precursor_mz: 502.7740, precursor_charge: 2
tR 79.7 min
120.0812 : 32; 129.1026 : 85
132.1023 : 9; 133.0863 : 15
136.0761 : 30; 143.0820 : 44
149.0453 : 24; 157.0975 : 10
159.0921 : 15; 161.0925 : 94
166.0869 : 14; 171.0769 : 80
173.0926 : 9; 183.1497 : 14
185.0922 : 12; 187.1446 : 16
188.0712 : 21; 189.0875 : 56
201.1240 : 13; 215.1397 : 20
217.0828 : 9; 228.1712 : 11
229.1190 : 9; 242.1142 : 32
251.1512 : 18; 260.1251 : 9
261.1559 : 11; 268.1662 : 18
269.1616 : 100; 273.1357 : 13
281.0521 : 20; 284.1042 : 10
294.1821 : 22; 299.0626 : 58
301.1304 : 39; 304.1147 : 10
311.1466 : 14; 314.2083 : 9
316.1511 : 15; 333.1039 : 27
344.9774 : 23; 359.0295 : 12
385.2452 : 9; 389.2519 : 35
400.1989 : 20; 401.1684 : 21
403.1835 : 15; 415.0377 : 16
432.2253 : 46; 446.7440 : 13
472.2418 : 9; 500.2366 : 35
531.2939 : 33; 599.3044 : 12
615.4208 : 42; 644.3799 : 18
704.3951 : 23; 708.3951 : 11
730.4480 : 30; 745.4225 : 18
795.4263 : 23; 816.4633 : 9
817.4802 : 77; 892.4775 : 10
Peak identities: 132.1023 = y_1 +L, 269.1616 = y_2 +H, 432.2253 = y_3 +Y, 531.2939 = y_4 +V, 644.3799 = y_5 +I, 745.4225 = y_6 +T, 816.4633 = y_7 +A, 189.0875 = b_2 +TS, 260.1251 = b_3 +A, 251.1512 = y_2-H2O, 171.0769 = b_2-H2O, 242.1142 = b_3-H2O, 161.0925 = a_2, 314.2083 = int(TIV), 385.2452 = int(ATIV), 400.1989 = int(VYH), 136.0761 = imm(Y)
Proposed peptide: TSATIVYHL
Estimated probability: 99%
Modified residues: none
Theoretical neutral mass: 1003.5338 Da
Precursor error: -0.4 ppm
Explained intensity: 36%
Bond coverage: 7 of 8
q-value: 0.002
Protein: Regulator of nonsense transcripts 1 (UPF1, Q92900)
Protein positions: 512-520
Organism: Homo sapiens
Precursor neutral mass: 1003.533 Da
Order taken from the database: T1-S2

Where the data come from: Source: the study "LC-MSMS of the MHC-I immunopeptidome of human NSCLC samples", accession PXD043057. Taxonomy: Homo sapiens. Experimental condition: material: lung tumor tissue; clinical group: non-small cell lung carcinoma; extract: MHC class I immunoprecipitation (W6/32), eluted peptides. Take into account that no protease digestion was applied to these peptides. Data were collected on orbitrap.